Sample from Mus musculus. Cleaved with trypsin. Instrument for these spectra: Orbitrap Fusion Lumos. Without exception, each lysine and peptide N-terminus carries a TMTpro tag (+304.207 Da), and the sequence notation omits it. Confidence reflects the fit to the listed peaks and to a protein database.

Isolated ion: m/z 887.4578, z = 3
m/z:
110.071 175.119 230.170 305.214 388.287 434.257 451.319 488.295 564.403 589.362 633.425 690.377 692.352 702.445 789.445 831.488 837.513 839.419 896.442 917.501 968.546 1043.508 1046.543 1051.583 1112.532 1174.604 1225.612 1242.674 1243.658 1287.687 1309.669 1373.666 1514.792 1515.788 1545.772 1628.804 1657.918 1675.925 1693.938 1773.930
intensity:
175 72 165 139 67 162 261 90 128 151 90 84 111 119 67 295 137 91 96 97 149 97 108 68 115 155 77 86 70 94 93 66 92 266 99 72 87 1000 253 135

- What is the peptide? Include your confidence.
    NAVLEHM(ox)EELQEQVATLTER, 99%

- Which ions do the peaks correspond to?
  175.12 [y1 +R], 690.38 [y6], 789.45 [y7 +V], 917.50 [y8 +Q], 1046.54 [y9 +E], 1174.60 [y10 +Q], 1287.69 [y11 +L], 1545.77 [y13 +EE], 589.36 [b3 +NAV], 702.45 [b4 +L], 831.49 [b5 +E], 968.55 [b6 +H], 1373.67 [b9 +M(ox)EE], 1628.80 [y14-CH4SO], 1051.58 [b7-CH4SO], 1309.67 [b9-CH4SO], 110.07 [imm(H)], 305.21 [cleaved tag]

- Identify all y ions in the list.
  y1, y6, y7, y8, y9, y10, y11 and y13.

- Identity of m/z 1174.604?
  The identity of the m/z 1174.604 peak is y10: the last 10 residues (QEQVATLTER), charge 1+.

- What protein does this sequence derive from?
  Formin-like protein 1 (Fmnl1, Q9JL26), residues 394 to 413.

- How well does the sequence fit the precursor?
  The error is +2.5 ppm relative to the theoretical m/z of 887.4555.